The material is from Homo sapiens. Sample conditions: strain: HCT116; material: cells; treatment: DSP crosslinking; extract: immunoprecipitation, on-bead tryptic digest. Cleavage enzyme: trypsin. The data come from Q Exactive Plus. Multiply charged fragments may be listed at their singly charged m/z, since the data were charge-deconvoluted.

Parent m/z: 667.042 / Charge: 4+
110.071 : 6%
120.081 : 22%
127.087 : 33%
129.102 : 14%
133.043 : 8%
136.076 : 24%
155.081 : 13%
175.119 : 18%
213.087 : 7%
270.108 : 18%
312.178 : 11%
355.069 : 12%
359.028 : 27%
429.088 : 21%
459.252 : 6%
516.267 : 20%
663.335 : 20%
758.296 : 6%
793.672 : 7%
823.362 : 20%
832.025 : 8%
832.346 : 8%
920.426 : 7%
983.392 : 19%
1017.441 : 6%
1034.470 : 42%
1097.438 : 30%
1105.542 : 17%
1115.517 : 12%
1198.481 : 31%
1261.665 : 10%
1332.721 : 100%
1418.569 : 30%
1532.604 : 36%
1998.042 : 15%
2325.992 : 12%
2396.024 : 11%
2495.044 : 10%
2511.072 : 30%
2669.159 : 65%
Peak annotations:
H immonium: 110.071
F immonium: 120.081
a2: 127.087
C(cam) immonium: 133.043
Y immonium: 136.076
b2: 155.081
y1: 175.119
int(PD): 213.087
b3: 270.108
y2: 312.178
y3: 459.252
y4: 516.267
y5: 663.335
y12-NH3²⁺: 758.296
y6: 823.362
b8: 920.426
y7: 983.392
b9-NH3: 1017.441
b9: 1034.470
y8: 1097.438
b10-H2O: 1115.517
y9: 1198.481
y11: 1418.569
y12: 1532.604
y19: 2396.024
y20: 2511.072
Leading candidate: GPDAFRFENVNGYTNC[+57.0215]C[+57.0215]FGFHR
Estimated confidence: confident
Close rivals: none close
Modifications: carbamidomethylation on C16 and carbamidomethylation on C17
Chemical formula: C117H161N35O34S2
Matched intensity: 60%
Cleavages seen: 15 of 21
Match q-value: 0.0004
Protein match: Asparagine synthetase [glutamine-hydrolyzing] (ASNS, P08243)
Protein's organism: Homo sapiens
Observed mass: 2664.139 Da